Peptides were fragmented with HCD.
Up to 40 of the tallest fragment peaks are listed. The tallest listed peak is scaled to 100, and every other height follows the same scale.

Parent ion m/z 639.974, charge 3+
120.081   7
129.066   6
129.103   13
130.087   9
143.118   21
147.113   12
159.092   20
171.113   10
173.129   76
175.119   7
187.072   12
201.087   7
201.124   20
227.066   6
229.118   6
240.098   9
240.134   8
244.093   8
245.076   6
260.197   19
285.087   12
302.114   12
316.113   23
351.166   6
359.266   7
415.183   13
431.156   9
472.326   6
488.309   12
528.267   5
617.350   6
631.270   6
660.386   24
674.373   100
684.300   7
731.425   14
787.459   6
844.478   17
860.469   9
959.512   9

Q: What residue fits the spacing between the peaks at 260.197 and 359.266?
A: Subtraction gives 99.069, which matches the residue mass of valine (V) (99.068).

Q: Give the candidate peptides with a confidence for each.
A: TVWDEAEQDGIGEEVLK
How sure: very high
Competing matches: none in contention

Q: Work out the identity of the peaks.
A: 147.113 (y(1)) | 260.197 (y(2)) | 359.266 (y(3)) | 488.309 (y(4)) | 617.350 (y(5)) | 674.373 (y(6)) | 787.459 (y(7)) | 844.478 (y(8)) | 959.512 (y(9)) | 201.124 (b(2)) | 631.270 (b(5)) | 129.103 (y(1)-H2O) | 130.087 (y(1)-NH3) | 684.300 (b(6)-H2O) | 173.129 (a(2)) | 143.118 (internal GI-CO) | 171.113 (internal GI) | 187.072 (internal GE) | 201.087 (internal EA) | 227.066 (internal DE-H2O) | 229.118 (internal EV) | 244.093 (internal QD) | 245.076 (internal DE) | 302.114 (internal WD) | 316.113 (internal DEA) | 415.183 (internal GEEV) | 431.156 (internal WDE) | 159.092 (W immonium)

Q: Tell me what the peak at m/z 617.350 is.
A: The m/z 617.350 peak is y(5), meaning the last 5 residues (EEVLK), charge 1+.

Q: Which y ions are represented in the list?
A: y1, y2, y3, y4, y5, y6, y7, y8 and y9.

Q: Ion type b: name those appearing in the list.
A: b2 and b5.

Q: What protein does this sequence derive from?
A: 26S proteasome regulatory subunit 6A (PSMC3, P17980), residues 19 to 35.